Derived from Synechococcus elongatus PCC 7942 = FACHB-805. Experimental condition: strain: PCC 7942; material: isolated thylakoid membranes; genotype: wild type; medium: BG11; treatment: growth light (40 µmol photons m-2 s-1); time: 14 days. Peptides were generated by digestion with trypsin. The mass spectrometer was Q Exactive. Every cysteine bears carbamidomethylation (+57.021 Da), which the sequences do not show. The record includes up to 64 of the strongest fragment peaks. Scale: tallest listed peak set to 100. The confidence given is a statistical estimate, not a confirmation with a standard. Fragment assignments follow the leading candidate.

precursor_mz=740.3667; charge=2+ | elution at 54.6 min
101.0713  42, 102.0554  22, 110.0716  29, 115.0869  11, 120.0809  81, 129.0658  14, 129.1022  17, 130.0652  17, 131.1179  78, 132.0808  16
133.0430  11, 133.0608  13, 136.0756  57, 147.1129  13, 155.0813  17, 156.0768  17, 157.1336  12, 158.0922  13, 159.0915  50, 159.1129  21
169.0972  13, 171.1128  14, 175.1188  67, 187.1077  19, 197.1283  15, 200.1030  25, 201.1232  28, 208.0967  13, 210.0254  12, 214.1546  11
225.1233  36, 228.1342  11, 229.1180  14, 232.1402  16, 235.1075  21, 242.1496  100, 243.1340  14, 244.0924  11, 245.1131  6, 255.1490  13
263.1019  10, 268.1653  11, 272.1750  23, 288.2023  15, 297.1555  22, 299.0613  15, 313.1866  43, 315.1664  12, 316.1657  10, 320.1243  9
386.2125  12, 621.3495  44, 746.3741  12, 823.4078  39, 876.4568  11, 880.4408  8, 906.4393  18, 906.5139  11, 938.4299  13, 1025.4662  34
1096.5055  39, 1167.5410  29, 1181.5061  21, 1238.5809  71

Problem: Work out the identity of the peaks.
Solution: y1+ +R 175.1188, y2+ +L 288.2023, y4+ +FW 621.3495, y6+ +SD 823.4078, y7+ +D 938.4299, y8+ +S 1025.4662, y9+ +A 1096.5055, y10+ +A 1167.5410, y11+ +A 1238.5809, b2+ +LQ 242.1496, b3+ +A 313.1866, y1-NH3+ 158.0922, b2-NH3+ 225.1233, a2+ 214.1546, internal QA 200.1030, internal DF-CO 235.1075, internal DF 263.1019, imm. Q 101.0713, imm. F 120.0809, imm. W 159.0915

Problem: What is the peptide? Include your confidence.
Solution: LQAAASDSDFWLR
Reliability: 99%

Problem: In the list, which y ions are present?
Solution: y1, y2, y4, y6, y7, y8, y9, y10 and y11.

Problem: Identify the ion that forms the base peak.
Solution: At m/z 242.1496: b2+, corresponding to the first 2 residues (LQ), charge 1+.